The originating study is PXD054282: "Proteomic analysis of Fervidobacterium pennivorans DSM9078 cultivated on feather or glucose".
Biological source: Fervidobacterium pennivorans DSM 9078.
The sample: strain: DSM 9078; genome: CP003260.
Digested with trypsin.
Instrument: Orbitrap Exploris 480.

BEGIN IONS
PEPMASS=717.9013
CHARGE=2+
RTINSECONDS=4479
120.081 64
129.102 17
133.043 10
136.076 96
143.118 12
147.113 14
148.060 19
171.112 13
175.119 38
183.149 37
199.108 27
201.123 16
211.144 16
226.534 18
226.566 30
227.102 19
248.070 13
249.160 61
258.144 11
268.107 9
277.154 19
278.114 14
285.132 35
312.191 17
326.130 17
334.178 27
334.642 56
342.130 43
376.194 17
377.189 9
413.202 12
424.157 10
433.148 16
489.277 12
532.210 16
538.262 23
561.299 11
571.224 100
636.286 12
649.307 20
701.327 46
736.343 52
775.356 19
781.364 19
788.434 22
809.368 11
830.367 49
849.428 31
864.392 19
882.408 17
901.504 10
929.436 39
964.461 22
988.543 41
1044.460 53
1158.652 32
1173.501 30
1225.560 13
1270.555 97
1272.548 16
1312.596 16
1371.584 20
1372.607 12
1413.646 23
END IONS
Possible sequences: {"YLGLSLNLQNTAK": "confident, 99%"}
PTMs: none
Precursor error: +0.2 ppm
Cleavages seen: 7 of 12
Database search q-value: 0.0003
Source protein: Permease (DUF2074) (Ferpe_0802, H9UBM5)
Protein's organism: Fervidobacterium pennivorans
Residues whose order the peaks leave open: Y1-L2, N7-L8, Q9-A12
Marked peaks:
y1-H2O: 129.10
imm Y: 136.08
y1: 147.11
y2-NH3: 201.12
a2: 249.16
int. GLS: 258.14
b2: 277.15
b3: 334.18
y5: 561.30
y7: 788.43
y8: 901.50
y9: 988.54
y11: 1158.65